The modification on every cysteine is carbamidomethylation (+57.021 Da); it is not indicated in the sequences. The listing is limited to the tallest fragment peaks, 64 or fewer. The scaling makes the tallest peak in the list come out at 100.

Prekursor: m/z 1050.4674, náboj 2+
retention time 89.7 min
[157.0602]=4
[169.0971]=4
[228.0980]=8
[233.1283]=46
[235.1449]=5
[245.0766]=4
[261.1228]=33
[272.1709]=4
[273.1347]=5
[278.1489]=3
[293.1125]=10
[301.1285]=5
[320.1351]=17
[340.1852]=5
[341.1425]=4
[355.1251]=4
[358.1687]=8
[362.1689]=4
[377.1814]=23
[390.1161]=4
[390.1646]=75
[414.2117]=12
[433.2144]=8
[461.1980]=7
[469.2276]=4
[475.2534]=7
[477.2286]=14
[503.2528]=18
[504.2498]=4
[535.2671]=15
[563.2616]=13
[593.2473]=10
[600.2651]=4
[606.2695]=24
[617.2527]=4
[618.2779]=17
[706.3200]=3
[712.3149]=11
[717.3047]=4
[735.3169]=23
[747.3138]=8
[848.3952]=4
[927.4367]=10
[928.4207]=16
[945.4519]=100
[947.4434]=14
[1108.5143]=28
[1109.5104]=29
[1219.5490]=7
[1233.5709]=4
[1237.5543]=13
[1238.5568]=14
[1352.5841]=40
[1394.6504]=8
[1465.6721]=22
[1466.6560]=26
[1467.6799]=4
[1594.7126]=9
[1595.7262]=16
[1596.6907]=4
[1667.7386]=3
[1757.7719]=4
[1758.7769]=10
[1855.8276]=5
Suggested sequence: SSAPYEIDEYPIEENESK - very high
Modified residues: none; Chemical formula: C91H134N20O37; Precursor mass error: -0.8 ppm; Matched intensity: 61%; Backbone bonds with an ion: 11 of 17; Protein: AMP deaminase 2 (MEDL_34808, A0A8S3SWV5); Protein's organism: Mytilus edulis; Observed mass: 2098.920 Da; Stretches of unproven order: S1-P4, N15-K18
Peak labels:
ion	m/z
y4	477.2286
y5 +E	606.2695
y6 +E	735.3169
y7 +I	848.3952
y8 +P	945.4519
y9 +Y	1108.5143
y10 +E	1237.5543
y11 +D	1352.5841
y12 +I	1465.6721
y13 +E	1594.7126
y14 +Y	1757.7719
y6-H2O	717.3047
y8-H2O	927.4367
y8-NH3	928.4207
y10-H2O	1219.5490
b2-H2O	157.0602
b3-H2O	228.0980
b6-H2O	617.2527
PIE internal	340.1852
PYE internal	390.1646
PIEE internal	469.2276
PYEI internal	503.2528
PYEID internal	618.2779
PIEENE internal	712.3149
PYEIDE internal	747.3138
y9 13C	1109.5104
y10 13C	1238.5568
y13 13C	1595.7262

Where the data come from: The sample was sourced from Mytilus edulis. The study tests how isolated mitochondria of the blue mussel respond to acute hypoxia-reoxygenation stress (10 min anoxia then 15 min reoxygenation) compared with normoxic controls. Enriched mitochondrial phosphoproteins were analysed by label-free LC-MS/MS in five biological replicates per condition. Conditions of this sample: material: digestive gland mitochondria; extract: phosphoprotein enrichment; treatment: hypoxia-reoxygenation (10 min anoxia, 15 min reoxygenation). The peptides come from proteins digested with trypsin. Instrument: Q Exactive.